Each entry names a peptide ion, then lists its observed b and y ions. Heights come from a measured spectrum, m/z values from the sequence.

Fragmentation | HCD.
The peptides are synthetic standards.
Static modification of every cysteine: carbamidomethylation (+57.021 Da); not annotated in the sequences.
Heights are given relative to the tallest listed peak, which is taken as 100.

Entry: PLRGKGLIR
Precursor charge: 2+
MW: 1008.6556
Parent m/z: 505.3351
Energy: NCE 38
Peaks
175.119;100 y1+
211.144;13 b2+
288.203;10 y2+
361.737;6 b7++
400.267;7 y7++
458.309;10 y4+
609.383;5 b6+
643.425;26 y6+
722.467;15 b7+
835.551;12 b8+
//

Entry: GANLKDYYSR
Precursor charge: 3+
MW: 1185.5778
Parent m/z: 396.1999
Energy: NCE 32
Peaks
129.066;26 b2+
175.119;19 y1+
213.111;2 y3++
243.109;7 b3+
262.151;54 y2+
356.193;1 b4+
416.203;27 y6++
425.214;47 y3+
472.745;9 y7++
529.767;12 y8++
565.285;2 y9++
588.278;61 y4+
599.315;7 b6+
703.305;100 y5+
762.378;2 b7+
831.400;48 y6+
944.484;3 y7+
//

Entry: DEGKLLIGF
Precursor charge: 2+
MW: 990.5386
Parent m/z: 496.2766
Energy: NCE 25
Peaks
166.086;58 y1+
223.108;100 y2+
245.077;38 b2+
302.098;2 b3+
328.684;1 b6++
336.192;11 y3+
385.226;1 b7++
413.737;2 b8++
430.193;4 b4+
438.763;1 y8++
449.276;2 y4+
543.277;8 b5+
562.360;3 y5+
656.361;40 b6+
690.455;4 y6+
747.476;89 y7+
769.445;67 b7+
826.467;29 b8+
876.519;1 y8+
//

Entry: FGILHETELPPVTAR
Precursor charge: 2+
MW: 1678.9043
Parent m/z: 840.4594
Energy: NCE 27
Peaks
175.119;8 y1+
318.181;25 b3+
347.204;11 y3+
431.265;3 b4+
543.325;5 y5+
568.324;37 b5+
625.330;84 y11++
640.378;100 y6+
681.872;34 y12++
697.367;37 b6+
753.462;24 y7+
766.925;3 y14++
798.414;10 b7+
882.504;22 y8+
927.457;23 b8+
983.552;74 y9+
1040.541;58 b9+
1112.595;64 y10+
1249.654;44 y11+
1333.715;3 b12+
//

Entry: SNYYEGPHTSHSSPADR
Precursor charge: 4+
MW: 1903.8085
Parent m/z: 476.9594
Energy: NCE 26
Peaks
175.119;18 y1+
202.082;66 b2+
229.622;24 y4++
273.138;4 y5++
316.654;3 y6++
361.183;6 y3+
365.146;6 b3+
365.504;3 y10+++
385.183;7 y7++
397.855;8 y11+++
416.862;41 y12+++
428.699;3 y8++
458.236;67 y4+
459.876;50 y13+++
479.223;11 y9++
514.231;72 y14+++
528.209;2 b4+
545.268;21 y5+
547.752;14 y10++
568.585;74 y15+++
596.279;26 y11++
606.599;2 y16+++
624.789;83 y12++
632.300;30 y6+
637.265;2 b11++
689.311;100 y13++
769.359;4 y7+
770.842;49 y14++
856.391;3 y8+
957.438;5 y9+
//

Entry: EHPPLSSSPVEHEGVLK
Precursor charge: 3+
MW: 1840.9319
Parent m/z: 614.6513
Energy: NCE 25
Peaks
147.113;5 y1+
267.109;43 b2+
364.162;4 b3+
406.219;1 y7++
504.280;9 y9++
545.329;2 y5+
682.388;4 y6+
739.896;8 y14++
788.422;100 y15++
791.878;3 b15++
811.431;4 y7+
835.394;4 b8+
848.420;3 b16++
//

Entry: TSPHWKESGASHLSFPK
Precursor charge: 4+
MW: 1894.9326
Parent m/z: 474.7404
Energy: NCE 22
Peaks
189.087;17 b2+
244.166;1 y2+
364.708;1 y6++
369.190;1 b6++
423.199;1 b4+
433.711;1 b7++
435.871;2 b12+++
472.253;2 y9++
473.565;2 b13+++
478.266;3 y4+
491.921;4 y13+++
515.769;3 y10++
537.607;4 y14+++
569.958;100 y15+++
580.291;2 y11++
591.350;2 y5+
598.969;8 y16+++
644.338;2 y12++
653.302;2 b12++
737.373;3 b6+
737.378;3 y13++
//